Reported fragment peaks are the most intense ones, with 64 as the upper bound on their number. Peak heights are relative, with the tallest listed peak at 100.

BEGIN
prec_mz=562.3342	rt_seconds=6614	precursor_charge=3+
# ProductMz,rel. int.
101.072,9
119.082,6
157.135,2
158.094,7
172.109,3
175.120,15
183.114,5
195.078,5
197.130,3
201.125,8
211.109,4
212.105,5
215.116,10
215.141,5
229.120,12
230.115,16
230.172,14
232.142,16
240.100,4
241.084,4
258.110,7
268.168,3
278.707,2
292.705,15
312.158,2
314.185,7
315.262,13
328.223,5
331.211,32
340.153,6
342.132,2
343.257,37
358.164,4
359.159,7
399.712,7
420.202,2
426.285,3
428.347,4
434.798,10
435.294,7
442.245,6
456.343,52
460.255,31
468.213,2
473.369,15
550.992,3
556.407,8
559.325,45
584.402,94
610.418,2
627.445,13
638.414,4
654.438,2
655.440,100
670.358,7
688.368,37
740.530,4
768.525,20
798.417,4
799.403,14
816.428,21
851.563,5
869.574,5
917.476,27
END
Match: (tmt)-IIQALTQEVEVGR
Certainty: 99%
Alternatives: none found
Modifications: a TMT 6/10/11-plex tag on the N-terminus
Elemental formula: C71[13C]4H130N19[15N]O23
Explained intensity: 88%
Cleavages seen: 12 of 12
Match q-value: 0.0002
Protein's organism: Desulfitobacterium hafniense
Residues whose order the peaks leave open: none
Peak identities: 101.072 [imm. Q] | 158.094 [y1-NH3] | 175.120 [y1] | 197.130 [internal LT-H2O] | 201.125 [internal EV-CO] | 211.109 [internal EV-H2O] | 212.105 [internal TQ-H2O] | 215.116 [y2-NH3] | 215.141 [internal LT] | 229.120 [internal EV] | 230.115 [internal TQ] | 230.172 [whole tag] | 232.142 [y2] | 240.100 [internal QE-H2O] | 258.110 [internal QE] | 314.185 [y3-NH3] | 315.262 [a1] | 331.211 [y3] | 340.153 [internal EVE-H2O] | 343.257 [b1] | 358.164 [internal EVE] | 359.159 [internal TQE] | 399.712 [y7-H2O++] | 428.347 [a2] | 442.245 [y4-H2O] | 456.343 [b2] | 460.255 [y4] | 556.407 [a3] | 559.325 [y5] | 584.402 [b3] | 627.445 [a4] | 638.414 [b4-NH3] | 655.440 [b4] | 670.358 [y6-H2O] | 688.368 [y6] | 740.530 [a5] | 768.525 [b5] | 798.417 [y7-H2O] | 799.403 [y7-NH3] | 816.428 [y7] | 851.563 [b6-H2O] | 869.574 [b6] | 917.476 [y8]

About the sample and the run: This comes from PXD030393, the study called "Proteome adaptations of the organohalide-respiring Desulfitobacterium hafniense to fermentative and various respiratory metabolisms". Species sampled: Desulfitobacterium hafniense DCB-2. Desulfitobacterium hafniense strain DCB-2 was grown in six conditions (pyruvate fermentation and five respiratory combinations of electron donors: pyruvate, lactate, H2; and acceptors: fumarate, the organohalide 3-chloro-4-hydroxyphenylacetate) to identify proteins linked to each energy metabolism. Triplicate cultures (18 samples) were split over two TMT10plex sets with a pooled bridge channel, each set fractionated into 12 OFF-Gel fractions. Experimental condition: strain: DCB-2; material: cells; extract: OFF-Gel peptide fraction; fraction: 02. Digestion was done with trypsin. MS2 spectra: HCD, acquired on Orbitrap Fusion Lumos.